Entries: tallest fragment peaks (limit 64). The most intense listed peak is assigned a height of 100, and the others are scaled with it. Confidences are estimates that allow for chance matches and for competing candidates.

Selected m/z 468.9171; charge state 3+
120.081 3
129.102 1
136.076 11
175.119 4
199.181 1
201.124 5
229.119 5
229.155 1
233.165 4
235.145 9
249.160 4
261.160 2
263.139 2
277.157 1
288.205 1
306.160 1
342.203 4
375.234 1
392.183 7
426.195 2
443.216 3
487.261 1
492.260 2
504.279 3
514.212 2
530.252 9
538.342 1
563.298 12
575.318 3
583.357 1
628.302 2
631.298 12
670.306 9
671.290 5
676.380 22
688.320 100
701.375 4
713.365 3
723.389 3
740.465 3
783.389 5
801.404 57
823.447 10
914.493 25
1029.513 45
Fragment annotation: y1 (175.119), y2 (306.160), y3 (443.216), y4 (530.252), y5 (631.298), y6 (688.320), y7 (801.404), y8 (914.493), y9 (1029.513), b2 (263.139), y3-NH3 (426.195), y6-H2O (670.306), y6-NH3 (671.290), y7-H2O (783.389), a2 (235.145), int LD-CO (201.124), int LD (229.119), int YL-CO (249.160), int YL (277.157), int LDL (342.203), int YLD (392.183), immonium Y (136.076)
Putative peptide: VYLDLLGTSHMR
Confidence in the match: 0.99
Formula: C62H101N17O18S
Calculated monoisotopic mass: 1403.7231 Da
Intensity explained: 79%
Precursor neutral mass: 1403.729 Da
Stretches of unproven order: V1-Y2

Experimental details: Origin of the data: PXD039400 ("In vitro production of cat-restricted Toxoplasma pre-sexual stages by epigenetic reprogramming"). Species in the dataset: Homo sapiens and Toxoplasma gondii RH. Sample conditions: strain: RH AP2XII-1 mAID / AP2XI-2 mAID; material: infected human foreskin fibroblast cells; genotype: AP2XII-1 and AP2XI-2 conditional double knockdown (auxin-inducible degron); treatment: indole-3-acetic acid (AP2 depletion); time: 48 h; medium: DMEM with 10% fetal bovine serum. The protein sample was treated with trypsin for digestion. Spectra were acquired on Q Exactive HF.